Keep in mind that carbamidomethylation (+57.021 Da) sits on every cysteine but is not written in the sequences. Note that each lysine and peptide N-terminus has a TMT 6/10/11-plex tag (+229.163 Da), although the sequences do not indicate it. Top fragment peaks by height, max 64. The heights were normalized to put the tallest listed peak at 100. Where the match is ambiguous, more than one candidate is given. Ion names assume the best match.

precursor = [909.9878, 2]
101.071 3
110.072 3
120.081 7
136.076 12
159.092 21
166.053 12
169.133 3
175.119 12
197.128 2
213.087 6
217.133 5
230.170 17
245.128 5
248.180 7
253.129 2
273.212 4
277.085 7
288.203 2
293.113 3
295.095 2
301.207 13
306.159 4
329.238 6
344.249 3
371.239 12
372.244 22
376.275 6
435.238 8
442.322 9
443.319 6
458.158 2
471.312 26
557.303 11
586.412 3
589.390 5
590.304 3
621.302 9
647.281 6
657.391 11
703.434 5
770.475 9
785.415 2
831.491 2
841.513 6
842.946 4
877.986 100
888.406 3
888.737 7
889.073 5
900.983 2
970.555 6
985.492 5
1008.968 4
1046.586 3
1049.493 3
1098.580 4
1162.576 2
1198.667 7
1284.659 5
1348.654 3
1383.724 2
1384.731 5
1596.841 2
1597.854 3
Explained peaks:
175.119	y1+ +R
288.203	y2+ +L
435.238	y3+ +M[Oxidation]
621.302	y5+ +AD
1049.493	y9+
1162.576	y10+ +L
1348.654	y11+ +W
301.207	b1+ +A
372.244	b2+ +A
471.312	b3+ +V
657.391	b4+ +W
770.475	b5+ +L
841.513	b6+ +A
970.555	b7+ +E
1198.667	b9+ +LD
1384.731	b11+ +AD
371.239	y3-CH4SO+
557.303	y5-CH4SO+
785.415	y7-CH4SO+
985.492	y9-CH4SO+
1098.580	y10-CH4SO+
1284.659	y11-CH4SO+
1383.724	y12-CH4SO+
273.212	a1+
344.249	a2+
443.319	a3+
877.986	parent-CH4SO++
900.983	parent-H2O++
159.092	W immonium
230.170	tag ion
Top candidate: AAVWLAELDADM[Oxidation]LR 0.99
Formula: C78[13C]4H132N19[15N]O24S | Monoisotopic mass: 1817.9549 Da | Error: +3.4 ppm | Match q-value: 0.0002 | From protein: Phenylalanine--tRNA ligase beta subunit (pheT, A0ABX6NKZ4) | Location: 690-703 | Organism: Oceanidesulfovibrio marinus | Observed mass: 1817.961 Da | Order not shown by the fragments: L8-D9, A10-D11

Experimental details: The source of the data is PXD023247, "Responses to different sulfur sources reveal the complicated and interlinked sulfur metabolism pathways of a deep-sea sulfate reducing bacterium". The sample was sourced from Oceanidesulfovibrio marinus. Sample conditions: run type: fraction series; strain: CS1; material: cells. Proteolytic enzyme: trypsin. Spectra from Q Exactive Plus, fragmentation method HCD.